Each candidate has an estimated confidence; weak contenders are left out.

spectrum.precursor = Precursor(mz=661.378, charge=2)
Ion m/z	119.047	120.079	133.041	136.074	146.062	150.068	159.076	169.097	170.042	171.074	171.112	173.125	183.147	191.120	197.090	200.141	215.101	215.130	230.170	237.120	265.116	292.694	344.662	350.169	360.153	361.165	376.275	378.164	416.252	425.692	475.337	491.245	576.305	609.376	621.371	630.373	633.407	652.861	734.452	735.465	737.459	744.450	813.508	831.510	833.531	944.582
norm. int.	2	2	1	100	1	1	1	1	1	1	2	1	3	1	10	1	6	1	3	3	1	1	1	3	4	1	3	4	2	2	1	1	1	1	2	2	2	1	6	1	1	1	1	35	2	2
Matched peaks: 136.074 imm(Y), 159.076 int TG, 197.090 b2-H2O, 215.101 b2, 230.170 tag ion, 237.120 int TY-CO, 265.116 int TY, 350.169 a3, 360.153 b3-H2O, 376.275 y1, 378.164 b3, 416.252 y6^2, 475.337 y2, 491.245 b4, 633.407 y4, 652.861 p-NH3^2, 734.452 y5, 813.508 y6-H2O, 831.510 y6, 944.582 y7
Rank 1: (ac)-ATYLPTGTVK(tmt)
Estimated probability: 99%
Modifications: acetylation on the N-terminus and a TMT 6/10/11-plex tag on K10
Chemical formula: C58[13C]4H101N12[15N]O18
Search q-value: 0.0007
Observed mass: 1320.741 Da
Order not fixed by the main ion series: A1-T2, G7-T8

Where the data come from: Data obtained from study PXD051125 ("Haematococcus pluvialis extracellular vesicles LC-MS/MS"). Protease for the digest: trypsin.